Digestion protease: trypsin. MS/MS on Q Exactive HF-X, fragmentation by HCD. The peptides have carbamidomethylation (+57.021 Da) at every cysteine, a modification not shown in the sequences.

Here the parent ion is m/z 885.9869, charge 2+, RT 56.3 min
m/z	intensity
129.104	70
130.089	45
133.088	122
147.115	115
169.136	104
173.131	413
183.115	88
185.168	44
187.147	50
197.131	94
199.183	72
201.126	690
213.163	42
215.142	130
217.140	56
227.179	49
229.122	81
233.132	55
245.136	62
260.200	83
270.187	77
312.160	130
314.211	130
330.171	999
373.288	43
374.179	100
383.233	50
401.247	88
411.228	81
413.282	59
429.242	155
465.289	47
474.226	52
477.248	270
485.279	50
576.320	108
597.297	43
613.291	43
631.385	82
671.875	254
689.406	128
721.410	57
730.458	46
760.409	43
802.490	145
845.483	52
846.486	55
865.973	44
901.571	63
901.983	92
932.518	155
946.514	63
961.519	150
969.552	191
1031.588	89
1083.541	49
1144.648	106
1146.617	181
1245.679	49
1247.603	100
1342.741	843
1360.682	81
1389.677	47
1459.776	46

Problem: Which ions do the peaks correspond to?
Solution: 129.104 is y1-H2O | 130.089 is y1-NH3 | 147.115 is y1 | 169.136 is VP-CO internal | 173.131 is a2 | 183.115 is b2-H2O | 197.131 is VP internal | 199.183 is II-CO internal | 201.126 is b2 | 227.179 is II internal | 229.122 is EV internal | 260.200 is y2 | 312.160 is b3-H2O | 330.171 is b3 | 373.288 is y3 | 401.247 is a4 | 411.228 is b4-H2O | 429.242 is b4 | 613.291 is PVDVSD internal | 631.385 is y6 | 671.875 is y13++ | 721.410 is y14++ | 730.458 is y7 | 845.483 is y8 | 846.486 is y8 M+1 | 932.518 is y9 | 1031.588 is y10 | 1146.617 is y11 | 1245.679 is y12 | 1342.741 is y13

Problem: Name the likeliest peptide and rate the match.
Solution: SLEVPVDVSDVSGNIIK
Confidence: fairly high, 90%
Looks chimeric with: TLVVIDDASVNAEISAR, 2+, precursor 886.98. Ions: 215.142 is b2 | 314.211 is b3 | 413.282 is b4 | 760.409 is y7 | 946.514 is y9 | 1247.603 is y12 | 1360.682 is y13